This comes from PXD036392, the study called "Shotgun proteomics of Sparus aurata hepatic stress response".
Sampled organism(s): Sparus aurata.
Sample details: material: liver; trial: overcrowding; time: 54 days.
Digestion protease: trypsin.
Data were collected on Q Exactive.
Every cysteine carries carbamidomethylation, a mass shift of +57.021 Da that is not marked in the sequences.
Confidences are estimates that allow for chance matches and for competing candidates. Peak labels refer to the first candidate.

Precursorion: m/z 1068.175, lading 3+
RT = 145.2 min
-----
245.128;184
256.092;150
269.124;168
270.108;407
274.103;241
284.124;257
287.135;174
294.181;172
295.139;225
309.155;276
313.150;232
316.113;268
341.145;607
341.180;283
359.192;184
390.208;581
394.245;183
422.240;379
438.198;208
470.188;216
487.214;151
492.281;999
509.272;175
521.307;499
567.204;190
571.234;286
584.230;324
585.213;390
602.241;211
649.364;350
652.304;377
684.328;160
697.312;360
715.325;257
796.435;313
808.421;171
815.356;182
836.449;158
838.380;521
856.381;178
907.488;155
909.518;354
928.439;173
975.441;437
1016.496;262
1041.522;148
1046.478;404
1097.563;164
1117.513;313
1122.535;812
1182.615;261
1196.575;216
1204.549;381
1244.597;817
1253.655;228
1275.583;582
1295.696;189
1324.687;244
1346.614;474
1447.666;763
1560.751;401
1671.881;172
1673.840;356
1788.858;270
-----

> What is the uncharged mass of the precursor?
In daltons, 3201.503, from (m/z − 1.00728) × 3.

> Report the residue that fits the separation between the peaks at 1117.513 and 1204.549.
Measured gap 87.036 versus residue mass 87.032: a match to serine (S).

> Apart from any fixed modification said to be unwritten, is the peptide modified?
No modifications to list.

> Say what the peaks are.
| m/z | ion |
|---|---|
| 390.21 | y3 +QSR |
| 652.30 | y5 +FD |
| 838.38 | y6 +W |
| 975.44 | y7 +H |
| 1046.48 | y8 +A |
| 1117.51 | y9 +A |
| 1204.55 | y10 +S |
| 1275.58 | y11 +A |
| 1346.61 | y12 +A |
| 1447.67 | y13 +T |
| 1560.75 | y14 +L |
| 1673.84 | y15 +L |
| 1788.86 | y16 +D |
| 1016.50 | y19^2 +GSV |
| 1122.54 | y21^2 +PD |
| 1244.60 | y23^2 +PF |
| 287.14 | b3 +QGT |
| 487.21 | b5 +AE |
| 602.24 | b6 +D |
| 715.33 | b7 +L |
| 269.12 | b3-18 |
| 270.11 | b3-17 |
| 341.15 | b4-17 |
| 470.19 | b5-17 |
| 584.23 | b6-18 |
| 585.21 | b6-17 |
| 697.31 | b7-18 |
| 245.13 | internal-PF |
| 316.11 | internal-AED |
| 571.23 | internal-PDGSVD |

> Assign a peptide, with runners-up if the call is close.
{"QGTAEDLPFPDGSVDLLTAASAAHWFDQSR": 0.99}